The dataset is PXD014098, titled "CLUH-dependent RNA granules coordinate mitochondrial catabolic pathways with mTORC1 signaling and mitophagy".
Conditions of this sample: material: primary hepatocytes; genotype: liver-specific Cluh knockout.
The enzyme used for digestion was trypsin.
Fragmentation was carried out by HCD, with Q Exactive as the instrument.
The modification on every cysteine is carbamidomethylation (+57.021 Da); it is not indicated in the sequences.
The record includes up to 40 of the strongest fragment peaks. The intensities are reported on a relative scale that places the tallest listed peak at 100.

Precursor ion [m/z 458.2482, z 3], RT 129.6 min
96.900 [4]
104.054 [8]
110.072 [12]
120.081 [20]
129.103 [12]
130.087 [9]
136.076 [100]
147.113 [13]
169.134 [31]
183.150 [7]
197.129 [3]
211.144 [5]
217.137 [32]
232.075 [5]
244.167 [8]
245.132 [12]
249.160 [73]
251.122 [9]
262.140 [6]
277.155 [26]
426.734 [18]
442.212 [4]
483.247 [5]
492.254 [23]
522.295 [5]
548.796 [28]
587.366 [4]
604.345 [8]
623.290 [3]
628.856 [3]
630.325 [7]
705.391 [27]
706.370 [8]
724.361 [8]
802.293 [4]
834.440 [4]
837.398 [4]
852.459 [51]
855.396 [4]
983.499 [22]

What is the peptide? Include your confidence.
- LYLMFTVRSDK 99%

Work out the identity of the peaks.
147.113 (y1), 262.140 (y2), 604.345 (y5), 705.391 (y6), 852.459 (y7), 426.734 (y7++), 983.499 (y8), 492.254 (y8++), 548.796 (y9++), 630.325 (y10++), 277.155 (b2), 129.103 (y1-H2O), 130.087 (y1-NH3), 483.247 (y8-H2O++), 249.160 (a2), 217.137 (internal-LM-CO), 245.132 (internal-LM), 104.054 (M immonium), 120.081 (F immonium), 136.076 (Y immonium)